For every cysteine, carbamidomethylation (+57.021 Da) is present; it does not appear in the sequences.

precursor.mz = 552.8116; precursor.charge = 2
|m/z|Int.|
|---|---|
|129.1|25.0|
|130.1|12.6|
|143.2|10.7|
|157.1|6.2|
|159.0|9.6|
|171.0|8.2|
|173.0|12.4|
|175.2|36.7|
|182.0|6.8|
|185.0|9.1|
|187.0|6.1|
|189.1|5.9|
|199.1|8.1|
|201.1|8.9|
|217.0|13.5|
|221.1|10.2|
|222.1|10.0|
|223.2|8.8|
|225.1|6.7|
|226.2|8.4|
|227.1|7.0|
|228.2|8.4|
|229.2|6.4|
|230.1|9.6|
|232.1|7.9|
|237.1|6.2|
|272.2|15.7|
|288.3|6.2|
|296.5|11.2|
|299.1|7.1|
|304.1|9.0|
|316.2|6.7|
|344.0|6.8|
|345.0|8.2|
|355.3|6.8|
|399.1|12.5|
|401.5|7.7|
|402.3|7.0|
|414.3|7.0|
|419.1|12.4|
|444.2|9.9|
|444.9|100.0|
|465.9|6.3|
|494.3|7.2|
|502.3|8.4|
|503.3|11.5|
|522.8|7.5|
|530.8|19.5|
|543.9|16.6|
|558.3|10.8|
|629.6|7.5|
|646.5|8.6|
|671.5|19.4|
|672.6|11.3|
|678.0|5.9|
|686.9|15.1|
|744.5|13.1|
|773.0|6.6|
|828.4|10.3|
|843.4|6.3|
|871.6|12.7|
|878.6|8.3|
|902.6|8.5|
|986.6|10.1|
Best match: TDSLIRPFR - firm
Molecular formula: C49H81N15O14; Calculated mass: 1103.6087 Da; Share of listed intensity explained: 40%; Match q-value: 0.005; Neutral mass: 1103.609 Da
Identified fragments:
| m/z | ion |
|---|---|
| 157.1 | y1-H2O |
| 175.2 | y1 |
| 189.1 | a2 |
| 199.1 | b2-H2O |
| 217.0 | b2 |
| 288.3 | y4++ |
| 304.1 | b3 |
| 345.0 | y5++ |
| 399.1 | b4-H2O |
| 419.1 | y3 |
| 444.9 | y7++ |
| 502.3 | y8++ or a5 |
| 543.9 | precursor-H2O++ |
| 558.3 | y4-NH3 |
| 671.5 | y5-NH3 |
| 871.6 | y7-NH3 |
| 986.6 | y8-NH3 |

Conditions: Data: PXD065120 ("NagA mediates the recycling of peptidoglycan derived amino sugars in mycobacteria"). The sample was taken from Mycolicibacterium smegmatis. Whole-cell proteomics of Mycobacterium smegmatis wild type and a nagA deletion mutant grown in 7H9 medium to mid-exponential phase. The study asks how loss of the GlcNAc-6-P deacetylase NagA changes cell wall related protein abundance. Enzymatic digestion was performed using trypsin. The data come from Orbitrap Fusion. Expect fragment mass errors of up to 0.5 m/z.